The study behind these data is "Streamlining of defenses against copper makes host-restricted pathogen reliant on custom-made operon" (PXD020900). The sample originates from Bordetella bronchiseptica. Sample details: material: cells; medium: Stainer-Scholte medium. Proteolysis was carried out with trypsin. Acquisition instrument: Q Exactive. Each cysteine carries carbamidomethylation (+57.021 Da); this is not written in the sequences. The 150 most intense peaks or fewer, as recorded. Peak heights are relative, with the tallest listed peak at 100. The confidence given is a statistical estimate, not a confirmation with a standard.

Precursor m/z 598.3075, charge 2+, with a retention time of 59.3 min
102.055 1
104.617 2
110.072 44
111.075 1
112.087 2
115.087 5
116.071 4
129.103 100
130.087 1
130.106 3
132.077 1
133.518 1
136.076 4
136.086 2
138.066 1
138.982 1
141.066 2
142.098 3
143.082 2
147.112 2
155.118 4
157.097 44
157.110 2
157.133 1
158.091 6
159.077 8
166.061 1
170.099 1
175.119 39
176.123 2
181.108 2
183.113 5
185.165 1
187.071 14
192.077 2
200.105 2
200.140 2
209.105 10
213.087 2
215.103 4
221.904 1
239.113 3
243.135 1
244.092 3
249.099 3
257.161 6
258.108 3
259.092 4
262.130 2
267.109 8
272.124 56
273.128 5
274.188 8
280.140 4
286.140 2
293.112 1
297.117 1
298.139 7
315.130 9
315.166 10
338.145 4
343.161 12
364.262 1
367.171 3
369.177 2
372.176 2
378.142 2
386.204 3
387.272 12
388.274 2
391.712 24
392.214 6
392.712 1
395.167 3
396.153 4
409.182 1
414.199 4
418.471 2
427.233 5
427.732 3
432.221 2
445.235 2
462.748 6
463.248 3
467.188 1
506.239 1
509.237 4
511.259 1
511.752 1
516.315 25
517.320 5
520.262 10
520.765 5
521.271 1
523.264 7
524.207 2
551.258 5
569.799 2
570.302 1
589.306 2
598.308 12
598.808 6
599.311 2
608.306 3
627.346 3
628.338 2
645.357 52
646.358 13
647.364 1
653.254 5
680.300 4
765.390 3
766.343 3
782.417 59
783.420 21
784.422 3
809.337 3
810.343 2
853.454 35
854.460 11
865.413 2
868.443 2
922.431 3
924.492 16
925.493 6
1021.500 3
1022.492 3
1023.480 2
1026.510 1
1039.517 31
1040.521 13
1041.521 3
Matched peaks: 102.055 -> imm. E, 110.072 -> imm. H, 111.075 -> imm. H M+1, 112.087 -> imm. R-NH3, 115.087 -> internal-AA-CO, 129.103 -> a(2), 130.106 -> a(2) M+1, 143.082 -> internal-AA, 157.097 -> b(2), 157.110 -> y(1)-H2O, 158.091 -> y(1)-NH3, 159.077 -> internal-DA-CO, 175.119 -> y(1), 176.123 -> y(1) M+1, 181.108 -> internal-AH-CO, 187.071 -> internal-DA, 209.105 -> internal-AH, 215.103 -> internal-VD, 239.113 -> internal-HE-CO, 243.135 -> internal-EI, 249.099 -> internal-HE-H2O, 257.161 -> y(2)-NH3, 258.108 -> internal-DAA, 259.092 -> internal-EE, 267.109 -> internal-HE, 272.124 -> b(3), 273.128 -> b(3) M+1, 274.188 -> y(2), 280.140 -> internal-AAH, 286.140 -> internal-VDA, 315.166 -> a(4), 338.145 -> internal-AHE, 343.161 -> b(4), 372.176 -> internal-EEI, 378.142 -> internal-HEE-H2O, 386.204 -> a(5), 387.272 -> y(3), 388.274 -> y(3) M+1, 391.712 -> y(6)++, 392.214 -> y(6)++ M+1, 392.712 -> y(6)++ M+2, 395.167 -> internal-DAAH, 396.153 -> internal-HEE, 409.182 -> internal-AAHE, 414.199 -> b(5), 427.233 -> y(7)++, 427.732 -> y(7)++ M+1, 462.748 -> y(8)++, 463.248 -> y(8)++ M+1, 467.188 -> internal-AHEE, 509.237 -> internal-HEEI, 511.752 -> y(9)-NH3++, 516.315 -> y(4), 517.320 -> y(4) M+1, 520.262 -> y(9)++, 520.765 -> y(9)++ M+1, 521.271 -> y(9)++ M+2, 523.264 -> a(6), 551.258 -> b(6), 569.799 -> y(10)++, 570.302 -> y(10)++ M+1, 589.306 -> parent-H2O++, 598.308 -> parent++, 598.808 -> parent++ M+1, 599.311 -> parent++ M+2, 627.346 -> y(5)-H2O, 628.338 -> y(5)-NH3, 645.357 -> y(5), 646.358 -> y(5) M+1, 647.364 -> y(5) M+2, 680.300 -> b(7), 765.390 -> y(6)-NH3, 782.417 -> y(6), 783.420 -> y(6) M+1, 784.422 -> y(6) M+2, 809.337 -> b(8), 810.343 -> b(8) M+1, 853.454 -> y(7), 854.460 -> y(7) M+1, 922.431 -> b(9), 924.492 -> y(8), 925.493 -> y(8) M+1, 1021.500 -> b(10), 1022.492 -> y(9)-NH3, 1039.517 -> y(9), 1040.521 -> y(9) M+1, 1041.521 -> y(9) M+2
Top candidate: GVDAAHEEIVR - 99%
Mods: none
Chemical formula: C50H82N16O18
Calculated mass: 1194.5993 Da
Backbone bonds with an ion: 10 of 10
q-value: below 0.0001
Protein: Inorganic pyrophosphatase (ppa, A0ABR4RBX6)
Neutral mass: 1194.600 Da
Order taken from the database: none